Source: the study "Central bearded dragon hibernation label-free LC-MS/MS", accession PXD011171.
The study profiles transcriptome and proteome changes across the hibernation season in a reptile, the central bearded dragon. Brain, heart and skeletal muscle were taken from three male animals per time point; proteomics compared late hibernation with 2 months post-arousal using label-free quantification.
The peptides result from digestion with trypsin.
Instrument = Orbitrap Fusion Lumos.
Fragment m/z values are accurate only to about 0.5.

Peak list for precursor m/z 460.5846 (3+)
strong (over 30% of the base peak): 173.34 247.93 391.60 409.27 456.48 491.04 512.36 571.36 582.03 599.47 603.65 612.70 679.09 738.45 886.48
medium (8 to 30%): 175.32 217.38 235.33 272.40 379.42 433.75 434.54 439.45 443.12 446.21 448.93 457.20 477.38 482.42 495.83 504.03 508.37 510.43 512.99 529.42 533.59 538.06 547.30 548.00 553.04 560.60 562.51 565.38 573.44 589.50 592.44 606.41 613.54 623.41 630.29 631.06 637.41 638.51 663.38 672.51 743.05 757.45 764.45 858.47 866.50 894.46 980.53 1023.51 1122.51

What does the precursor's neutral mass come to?
The neutral mass is 1378.732 Da, from (m/z − 1.00728) × 3.

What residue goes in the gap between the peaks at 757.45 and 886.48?
Between the peaks lies a gap of 129.03, matching glutamate (E), for which the residue mass is 129.04.

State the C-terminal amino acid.
Arginine, written R.

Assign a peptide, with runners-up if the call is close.
SIRLETGEYRR [0.99]

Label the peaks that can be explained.
247.93,y3^2+
379.42,b7^2+
391.60,y6^2+
512.36,y8^2+
599.47,b5
603.65,b10^2+
623.41,y4
757.45,b7
886.48,b8
1023.51,y8

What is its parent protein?
Alpha-internexin-like (LOC110079824, A0ABM5GL14), residues 299 to 309.

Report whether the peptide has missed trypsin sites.
2: after R3 and R10.